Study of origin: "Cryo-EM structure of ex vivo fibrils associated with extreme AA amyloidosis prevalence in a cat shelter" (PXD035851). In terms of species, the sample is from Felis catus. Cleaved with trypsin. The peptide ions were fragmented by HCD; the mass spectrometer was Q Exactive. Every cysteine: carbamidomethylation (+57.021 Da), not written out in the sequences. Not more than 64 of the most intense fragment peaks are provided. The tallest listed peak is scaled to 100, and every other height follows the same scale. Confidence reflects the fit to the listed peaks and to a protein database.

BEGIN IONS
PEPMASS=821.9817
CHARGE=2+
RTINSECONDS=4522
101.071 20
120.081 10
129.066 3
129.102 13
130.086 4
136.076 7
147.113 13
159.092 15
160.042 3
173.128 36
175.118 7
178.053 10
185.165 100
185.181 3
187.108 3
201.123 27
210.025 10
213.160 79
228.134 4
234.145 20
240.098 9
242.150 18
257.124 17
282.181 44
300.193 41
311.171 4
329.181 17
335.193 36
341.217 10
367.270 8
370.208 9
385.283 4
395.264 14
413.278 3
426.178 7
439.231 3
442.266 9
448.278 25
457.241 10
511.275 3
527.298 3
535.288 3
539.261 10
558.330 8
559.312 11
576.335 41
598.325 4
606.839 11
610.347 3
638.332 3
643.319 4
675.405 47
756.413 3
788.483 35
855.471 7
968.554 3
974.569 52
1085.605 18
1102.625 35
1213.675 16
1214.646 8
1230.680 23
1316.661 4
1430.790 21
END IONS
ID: LVSLQQWLVQLTSK (prob. 99%)
Molecular formula: C76H127N19O21; Monoisotopic mass: 1641.9454 Da; Mass error: +2.1 ppm; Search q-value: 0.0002; Measured neutral mass: 1641.949 Da; Order not fixed by the main ion series: L1-V2
Interpreted peaks: 101.07 -> immonium Q | 129.10 -> y1-H2O | 130.09 -> y1-NH3 | 147.11 -> y1 | 159.09 -> immonium W | 173.13 -> internal SL-CO | 185.17 -> a2 | 187.11 -> internal VS | 201.12 -> internal SL | 213.16 -> b2 | 228.13 -> internal VQ | 234.15 -> y2 | 242.15 -> internal LQ | 257.12 -> internal QQ | 282.18 -> b3-H2O | 300.19 -> b3 | 311.17 -> internal SLQ-H2O | 329.18 -> internal SLQ | 335.19 -> y3 | 341.22 -> internal LVQ | 370.21 -> internal LQQ | 385.28 -> a4 | 395.26 -> b4-H2O | 413.28 -> b4 | 442.27 -> internal VQLT | 448.28 -> y4 | 457.24 -> internal SLQQ | 527.30 -> internal QWLV | 558.33 -> y5-H2O | 559.31 -> y5-NH3 | 576.34 -> y5 | 606.84 -> y10-H2O²⁺ | 675.41 -> y6 | 788.48 -> y7 | 855.47 -> b7 | 968.55 -> b8 | 974.57 -> y8 | 1085.61 -> y9-NH3 | 1102.63 -> y9 | 1230.68 -> y10 | 1430.79 -> y12